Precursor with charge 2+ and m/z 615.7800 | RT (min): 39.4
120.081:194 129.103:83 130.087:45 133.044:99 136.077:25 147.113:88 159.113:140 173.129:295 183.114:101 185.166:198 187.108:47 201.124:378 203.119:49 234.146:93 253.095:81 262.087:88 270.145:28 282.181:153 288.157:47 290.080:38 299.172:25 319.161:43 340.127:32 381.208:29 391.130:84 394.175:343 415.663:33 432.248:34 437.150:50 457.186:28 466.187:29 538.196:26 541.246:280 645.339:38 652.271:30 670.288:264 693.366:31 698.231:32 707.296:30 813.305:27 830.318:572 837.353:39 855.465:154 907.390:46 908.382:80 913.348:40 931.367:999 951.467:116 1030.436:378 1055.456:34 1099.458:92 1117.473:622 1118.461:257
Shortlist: {"ISVTC[Carbamidomethyl]EFC[Carbamidomethyl]SK": "99%"}
Modified residues: carbamidomethylation on C5 and carbamidomethylation on C8 | Chemical formula: C51H83N13O18S2 | Calculated mass: 1229.5420 Da | Error: +2.8 ppm | Intensity explained: 81% | Cleavages seen: 9 of 9 | Source protein: Chaperonin, 33 kDa (BruAb1_0329, Q57F55) | Neutral mass: 1229.545 Da
Assigned peaks: 120.081 imm. F | 129.103 y1-H2O | 130.087 y1-NH3 | 133.044 imm. C(cam) | 147.113 y1 | 159.113 internal SV-CO | 173.129 a2 | 183.114 b2-H2O | 187.108 internal SV | 201.124 b2 | 234.146 y2 | 262.087 internal TC[Carbamidomethyl] | 270.145 internal SVT-H2O | 282.181 b3-H2O | 288.157 internal SVT | 290.080 internal C[Carbamidomethyl]E | 391.130 internal TC[Carbamidomethyl]E | 394.175 y3 | 415.663 y6^2 | 437.150 internal C[Carbamidomethyl]EF | 457.186 y7-H2O^2 | 466.187 y7^2 | 538.196 internal TC[Carbamidomethyl]EF | 541.246 y4 | 652.271 y5-H2O | 670.288 y5 | 830.318 y6 | 913.348 y7-H2O | 931.367 y7 | 1030.436 y8 | 1099.458 y9-H2O | 1117.473 y9

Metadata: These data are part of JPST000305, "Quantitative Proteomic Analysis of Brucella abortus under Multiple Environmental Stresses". The sample originates from Brucella abortus. Sample details: strain: 104-M; material: cells. Protein digestion was performed with trypsin. Which instrument? Q Exactive.